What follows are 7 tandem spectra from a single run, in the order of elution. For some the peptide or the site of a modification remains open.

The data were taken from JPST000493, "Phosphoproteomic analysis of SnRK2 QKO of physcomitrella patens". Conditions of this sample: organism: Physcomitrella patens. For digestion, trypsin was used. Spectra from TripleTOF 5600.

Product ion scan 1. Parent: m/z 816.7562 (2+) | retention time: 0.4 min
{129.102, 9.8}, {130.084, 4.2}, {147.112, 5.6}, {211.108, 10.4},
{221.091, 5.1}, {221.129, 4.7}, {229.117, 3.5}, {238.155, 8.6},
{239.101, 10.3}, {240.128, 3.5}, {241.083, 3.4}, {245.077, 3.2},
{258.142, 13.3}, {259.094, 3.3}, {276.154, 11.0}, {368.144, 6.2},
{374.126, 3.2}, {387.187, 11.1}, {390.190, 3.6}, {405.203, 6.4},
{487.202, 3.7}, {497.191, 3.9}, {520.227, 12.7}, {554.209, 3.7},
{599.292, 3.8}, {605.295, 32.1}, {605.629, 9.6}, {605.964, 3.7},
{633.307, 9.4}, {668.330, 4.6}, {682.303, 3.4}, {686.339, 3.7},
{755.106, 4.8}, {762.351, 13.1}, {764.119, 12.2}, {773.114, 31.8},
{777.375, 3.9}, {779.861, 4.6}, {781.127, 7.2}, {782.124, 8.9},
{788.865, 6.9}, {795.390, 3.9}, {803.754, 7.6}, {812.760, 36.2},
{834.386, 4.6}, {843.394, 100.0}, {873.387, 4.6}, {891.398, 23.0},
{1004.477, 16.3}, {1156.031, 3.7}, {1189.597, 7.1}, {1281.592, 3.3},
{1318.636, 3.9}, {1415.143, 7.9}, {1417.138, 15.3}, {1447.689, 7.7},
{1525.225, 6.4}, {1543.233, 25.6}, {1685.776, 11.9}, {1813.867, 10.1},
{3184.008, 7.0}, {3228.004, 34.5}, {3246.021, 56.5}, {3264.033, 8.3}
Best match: none found

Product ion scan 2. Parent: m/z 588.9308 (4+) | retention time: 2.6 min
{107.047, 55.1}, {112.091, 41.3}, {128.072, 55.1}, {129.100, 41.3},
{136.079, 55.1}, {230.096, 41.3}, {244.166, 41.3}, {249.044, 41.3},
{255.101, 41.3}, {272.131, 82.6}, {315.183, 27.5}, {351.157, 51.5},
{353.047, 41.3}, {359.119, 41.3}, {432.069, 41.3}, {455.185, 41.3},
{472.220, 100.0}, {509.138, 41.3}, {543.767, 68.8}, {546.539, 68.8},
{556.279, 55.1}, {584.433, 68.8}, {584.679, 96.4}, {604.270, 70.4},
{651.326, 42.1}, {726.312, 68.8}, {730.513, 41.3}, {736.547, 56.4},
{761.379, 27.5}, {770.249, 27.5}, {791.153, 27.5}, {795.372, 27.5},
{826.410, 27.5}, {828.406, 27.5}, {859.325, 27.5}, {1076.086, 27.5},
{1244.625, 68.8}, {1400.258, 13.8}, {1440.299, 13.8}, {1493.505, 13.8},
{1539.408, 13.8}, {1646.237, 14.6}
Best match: unassigned

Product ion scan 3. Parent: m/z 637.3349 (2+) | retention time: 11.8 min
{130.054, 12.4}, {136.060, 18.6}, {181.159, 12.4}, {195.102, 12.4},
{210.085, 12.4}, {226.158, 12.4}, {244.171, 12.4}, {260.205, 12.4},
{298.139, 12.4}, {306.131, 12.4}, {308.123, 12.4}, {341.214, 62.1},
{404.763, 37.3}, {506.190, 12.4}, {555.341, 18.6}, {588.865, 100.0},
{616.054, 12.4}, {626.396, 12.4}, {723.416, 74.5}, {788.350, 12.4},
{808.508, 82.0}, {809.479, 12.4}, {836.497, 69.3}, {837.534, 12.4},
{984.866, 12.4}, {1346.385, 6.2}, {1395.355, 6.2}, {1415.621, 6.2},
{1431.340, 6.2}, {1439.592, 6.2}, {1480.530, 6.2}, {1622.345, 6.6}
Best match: unknown

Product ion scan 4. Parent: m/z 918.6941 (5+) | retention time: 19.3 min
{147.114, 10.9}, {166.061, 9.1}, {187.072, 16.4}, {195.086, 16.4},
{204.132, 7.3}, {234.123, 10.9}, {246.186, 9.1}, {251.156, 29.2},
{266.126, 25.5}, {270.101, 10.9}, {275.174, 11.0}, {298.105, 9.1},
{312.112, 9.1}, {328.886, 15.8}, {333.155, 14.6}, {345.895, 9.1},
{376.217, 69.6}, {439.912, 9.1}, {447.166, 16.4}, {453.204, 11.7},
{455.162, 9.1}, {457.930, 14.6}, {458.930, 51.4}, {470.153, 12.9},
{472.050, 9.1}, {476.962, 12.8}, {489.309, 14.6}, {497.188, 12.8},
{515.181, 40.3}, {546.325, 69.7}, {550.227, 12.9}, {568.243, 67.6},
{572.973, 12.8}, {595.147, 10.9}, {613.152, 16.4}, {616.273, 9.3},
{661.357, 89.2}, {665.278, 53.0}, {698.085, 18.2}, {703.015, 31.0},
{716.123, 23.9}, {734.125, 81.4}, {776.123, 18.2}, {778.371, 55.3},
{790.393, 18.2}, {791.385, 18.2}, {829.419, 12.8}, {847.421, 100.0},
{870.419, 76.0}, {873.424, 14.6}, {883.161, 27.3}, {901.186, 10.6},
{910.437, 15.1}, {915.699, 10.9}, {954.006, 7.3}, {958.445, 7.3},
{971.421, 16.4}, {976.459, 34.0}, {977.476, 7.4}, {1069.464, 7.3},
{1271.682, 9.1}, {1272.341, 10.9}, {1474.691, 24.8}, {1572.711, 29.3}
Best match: unassigned

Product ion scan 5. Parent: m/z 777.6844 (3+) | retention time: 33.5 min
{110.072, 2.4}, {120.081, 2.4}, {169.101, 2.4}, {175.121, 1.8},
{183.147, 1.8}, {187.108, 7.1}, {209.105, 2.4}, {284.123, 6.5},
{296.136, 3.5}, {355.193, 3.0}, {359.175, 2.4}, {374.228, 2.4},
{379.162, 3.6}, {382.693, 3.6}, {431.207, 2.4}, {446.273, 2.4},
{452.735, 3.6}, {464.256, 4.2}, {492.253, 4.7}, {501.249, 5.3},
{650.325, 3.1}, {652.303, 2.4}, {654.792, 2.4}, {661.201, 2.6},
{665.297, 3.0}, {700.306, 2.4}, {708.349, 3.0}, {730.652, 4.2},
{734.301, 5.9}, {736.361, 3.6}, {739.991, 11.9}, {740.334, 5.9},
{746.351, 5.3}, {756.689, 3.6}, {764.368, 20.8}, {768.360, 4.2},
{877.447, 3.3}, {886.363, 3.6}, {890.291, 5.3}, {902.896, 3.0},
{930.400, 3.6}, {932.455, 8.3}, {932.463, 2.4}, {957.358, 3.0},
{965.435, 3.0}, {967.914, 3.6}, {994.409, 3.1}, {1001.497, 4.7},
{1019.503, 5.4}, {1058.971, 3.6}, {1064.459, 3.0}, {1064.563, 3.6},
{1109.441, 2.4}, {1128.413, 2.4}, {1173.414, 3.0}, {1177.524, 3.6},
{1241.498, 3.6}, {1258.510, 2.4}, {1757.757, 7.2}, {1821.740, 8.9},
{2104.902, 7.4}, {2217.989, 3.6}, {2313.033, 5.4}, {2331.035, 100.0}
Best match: unknown

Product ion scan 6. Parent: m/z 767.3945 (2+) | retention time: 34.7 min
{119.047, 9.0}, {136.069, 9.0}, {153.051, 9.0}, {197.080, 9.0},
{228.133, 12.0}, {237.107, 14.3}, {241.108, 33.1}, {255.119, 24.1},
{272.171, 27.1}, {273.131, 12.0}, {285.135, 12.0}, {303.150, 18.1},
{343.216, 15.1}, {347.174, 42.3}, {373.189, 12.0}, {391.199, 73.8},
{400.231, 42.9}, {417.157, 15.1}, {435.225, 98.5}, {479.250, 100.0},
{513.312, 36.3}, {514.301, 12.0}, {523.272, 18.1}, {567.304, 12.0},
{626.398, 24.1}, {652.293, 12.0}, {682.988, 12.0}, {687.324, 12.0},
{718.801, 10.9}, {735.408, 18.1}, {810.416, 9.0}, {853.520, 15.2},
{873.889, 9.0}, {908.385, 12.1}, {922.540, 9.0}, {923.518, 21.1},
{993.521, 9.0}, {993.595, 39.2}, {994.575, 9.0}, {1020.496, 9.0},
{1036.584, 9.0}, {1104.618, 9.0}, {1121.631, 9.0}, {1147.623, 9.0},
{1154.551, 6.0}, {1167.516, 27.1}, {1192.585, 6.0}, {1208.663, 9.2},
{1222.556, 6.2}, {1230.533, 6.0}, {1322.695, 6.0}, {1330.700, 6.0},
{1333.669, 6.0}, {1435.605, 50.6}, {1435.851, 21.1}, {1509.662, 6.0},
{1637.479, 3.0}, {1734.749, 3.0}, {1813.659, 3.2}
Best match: INSQAS(+79.97)GGLILGAPR
Posterior probability: 95%
Mods: phosphorylation on S6; Explained intensity: 20%
Marked peaks: b2+ = 228.133, y2+ = 272.171, y4+ = 400.231, y5+ = 513.312, y6+ = 626.398, b9-H3PO4+ = 810.416, y9+ = 853.520, b9+ = 908.385, y10-H3PO4+ = 922.540, b11-H3PO4+ = 1036.584, y12-H3PO4+ = 1121.631, y13-H3PO4+ = 1208.663

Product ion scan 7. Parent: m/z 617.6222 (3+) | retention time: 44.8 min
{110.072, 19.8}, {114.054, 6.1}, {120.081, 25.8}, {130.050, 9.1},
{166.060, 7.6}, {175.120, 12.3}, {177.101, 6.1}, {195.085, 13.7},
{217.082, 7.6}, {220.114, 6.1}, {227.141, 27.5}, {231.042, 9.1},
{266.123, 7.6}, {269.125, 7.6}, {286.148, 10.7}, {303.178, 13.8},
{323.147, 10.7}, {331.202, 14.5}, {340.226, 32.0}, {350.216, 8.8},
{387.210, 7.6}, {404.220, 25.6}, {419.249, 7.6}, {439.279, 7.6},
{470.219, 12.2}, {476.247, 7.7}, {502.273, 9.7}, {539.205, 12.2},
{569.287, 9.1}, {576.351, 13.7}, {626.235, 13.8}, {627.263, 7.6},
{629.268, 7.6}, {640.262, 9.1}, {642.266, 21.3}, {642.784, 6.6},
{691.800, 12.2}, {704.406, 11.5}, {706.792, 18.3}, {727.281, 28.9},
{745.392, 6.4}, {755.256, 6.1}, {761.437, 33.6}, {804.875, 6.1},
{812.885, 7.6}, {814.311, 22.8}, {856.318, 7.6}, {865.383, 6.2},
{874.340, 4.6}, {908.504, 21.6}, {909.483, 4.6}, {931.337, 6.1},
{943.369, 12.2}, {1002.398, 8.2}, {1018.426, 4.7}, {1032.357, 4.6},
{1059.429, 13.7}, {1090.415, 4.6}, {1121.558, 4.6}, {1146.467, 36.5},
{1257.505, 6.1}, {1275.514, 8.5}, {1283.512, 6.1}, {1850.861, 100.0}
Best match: unassigned